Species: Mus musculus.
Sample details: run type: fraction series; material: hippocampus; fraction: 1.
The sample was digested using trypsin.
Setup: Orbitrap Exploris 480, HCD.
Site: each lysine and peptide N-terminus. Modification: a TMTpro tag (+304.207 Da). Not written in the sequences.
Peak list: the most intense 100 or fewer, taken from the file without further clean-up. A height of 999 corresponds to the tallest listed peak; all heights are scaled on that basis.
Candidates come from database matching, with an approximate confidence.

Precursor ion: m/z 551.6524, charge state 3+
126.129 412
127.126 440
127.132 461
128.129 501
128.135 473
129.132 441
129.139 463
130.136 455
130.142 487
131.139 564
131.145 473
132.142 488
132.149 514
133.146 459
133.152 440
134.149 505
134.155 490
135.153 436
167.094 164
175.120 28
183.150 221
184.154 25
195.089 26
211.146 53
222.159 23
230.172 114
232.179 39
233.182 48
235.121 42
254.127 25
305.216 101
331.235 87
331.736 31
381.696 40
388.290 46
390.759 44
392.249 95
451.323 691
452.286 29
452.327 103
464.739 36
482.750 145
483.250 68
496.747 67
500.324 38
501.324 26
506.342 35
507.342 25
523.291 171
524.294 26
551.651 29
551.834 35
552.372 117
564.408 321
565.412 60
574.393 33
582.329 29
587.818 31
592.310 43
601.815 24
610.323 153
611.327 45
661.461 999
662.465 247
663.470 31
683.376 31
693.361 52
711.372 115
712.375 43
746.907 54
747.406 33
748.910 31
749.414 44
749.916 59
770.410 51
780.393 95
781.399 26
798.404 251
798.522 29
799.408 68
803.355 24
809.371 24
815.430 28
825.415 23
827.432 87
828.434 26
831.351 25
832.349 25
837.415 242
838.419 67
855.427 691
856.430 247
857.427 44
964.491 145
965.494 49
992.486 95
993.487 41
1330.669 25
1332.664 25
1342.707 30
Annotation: 126.129 [tag reporter], 127.126 [tag reporter], 127.132 [tag reporter], 128.129 [tag reporter], 128.135 [tag reporter], 129.132 [tag reporter], 129.139 [tag reporter], 130.136 [tag reporter], 130.142 [tag reporter], 131.139 [tag reporter], 131.145 [tag reporter], 132.142 [tag reporter], 132.149 [tag reporter], 133.146 [tag reporter], 133.152 [tag reporter], 134.149 [tag reporter], 134.155 [tag reporter], 135.153 [tag reporter], 167.094 [internal GH-CO], 183.150 [internal PI-CO], 184.154 [internal PI-CO 13C], 195.089 [internal GH], 211.146 [internal PI], 235.121 [internal HP], 305.216 [intact tag], 331.235 [y3^2], 331.736 [y3^2 13C], 392.249 [b1], 451.323 [y1], 452.327 [y1 13C], 496.747 [b7^2], 523.291 [b2], 524.294 [b2 13C], 551.651 [precursor^3], 564.408 [y2], 565.412 [y2 13C], 582.329 [a3], 592.310 [b3-H2O], 601.815 [b9^2], 610.323 [b3], 611.327 [b3 13C], 661.461 [y3], 662.465 [y3 13C], 663.470 [y3 13C2], 683.376 [a4], 693.361 [b4-H2O], 711.372 [b4], 712.375 [b4 13C], 770.410 [a5], 780.393 [b5-H2O], 781.399 [b5-H2O 13C], 798.404 [b5], 798.522 [y4], 799.408 [b5 13C], 827.432 [a6], 828.434 [a6 13C], 837.415 [b6-H2O], 838.419 [b6-H2O 13C], 855.427 [b6], 856.430 [b6 13C], 857.427 [b6 13C2], 964.491 [a7], 965.494 [a7 13C], 992.486 [b7], 993.487 [b7 13C]
Shortlist:
  SMSTSGHPIK (confidence 0.99)
Precursor mass error: +8.5 ppm; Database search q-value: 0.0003; Residues the ladder does not order: none